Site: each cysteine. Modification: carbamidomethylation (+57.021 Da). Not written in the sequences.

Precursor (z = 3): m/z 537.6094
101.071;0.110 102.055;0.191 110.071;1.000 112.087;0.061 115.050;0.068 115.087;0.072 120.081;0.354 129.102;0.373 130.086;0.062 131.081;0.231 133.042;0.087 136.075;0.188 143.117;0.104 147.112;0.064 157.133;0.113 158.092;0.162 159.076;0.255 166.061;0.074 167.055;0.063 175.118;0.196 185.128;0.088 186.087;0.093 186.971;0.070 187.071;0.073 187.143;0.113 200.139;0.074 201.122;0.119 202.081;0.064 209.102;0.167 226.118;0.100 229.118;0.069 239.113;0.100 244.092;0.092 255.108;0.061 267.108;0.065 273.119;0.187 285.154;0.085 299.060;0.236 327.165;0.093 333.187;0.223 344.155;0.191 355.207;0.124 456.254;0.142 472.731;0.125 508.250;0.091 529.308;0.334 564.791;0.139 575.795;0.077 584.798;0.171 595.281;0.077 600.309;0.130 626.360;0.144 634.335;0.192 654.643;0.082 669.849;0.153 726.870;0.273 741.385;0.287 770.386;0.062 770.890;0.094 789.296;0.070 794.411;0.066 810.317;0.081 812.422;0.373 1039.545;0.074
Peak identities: 110.07 = imm H | 129.10 = y1-H2O | 812.42 = y8 | 741.39 = y7 | 726.87 = y14 2+ | 159.08 = b2 | 131.08 = a2 | 634.34 = y12 2+ | 102.06 = imm E | 344.16 = b4 | 273.12 = b3 | 584.80 = y11 2+ | 209.10 = HA internal | 158.09 = NA-CO internal | 669.85 = y13 2+ | 626.36 = y6 | 456.25 = y4 | 355.21 = y3 | 201.12 = y2-NH3 | 157.13 = IA-CO internal | 239.11 = TH internal | 770.89 = y15 2+ isotope | 186.09 = NA internal | 244.09 = EN internal | 185.13 = IA internal | 285.15 = NAV internal | 575.80 = y11-H2O 2+ | 200.14 = y2-H2O | 1039.55 = y10 | 187.07 = AD internal | 229.12 = VE internal | 794.41 = y8-H2O | 202.08 = SN internal | 147.11 = y1 | 770.39 = y15 2+ | 130.09 = y1-NH3 | 255.11 = b3-H2O
What it could be:
- ASNAVENIADAVTHAK: 99%
Mods: none
Calculated mass: 1609.8060 Da
Intensity explained: 64%
Backbone bonds with an ion: 12 of 15
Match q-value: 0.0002
Protein match: BMA-GBF-1, isoform g (Bma-gbf-1, A0A1I9G105)
Protein positions: 113-128

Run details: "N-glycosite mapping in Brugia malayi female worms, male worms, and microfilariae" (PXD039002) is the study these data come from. Source species: Brugia malayi. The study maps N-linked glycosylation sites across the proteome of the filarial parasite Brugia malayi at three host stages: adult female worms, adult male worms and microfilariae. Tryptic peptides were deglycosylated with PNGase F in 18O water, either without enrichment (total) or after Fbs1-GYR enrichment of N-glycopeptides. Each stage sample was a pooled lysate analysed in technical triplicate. Experimental condition: material: whole worms; time: adult male; treatment: PNGase F deglycosylation in 18O water; extract: total tryptic peptides (no enrichment). Enzymatic digestion was performed using trypsin. For these measurements the instrument was Q Exactive.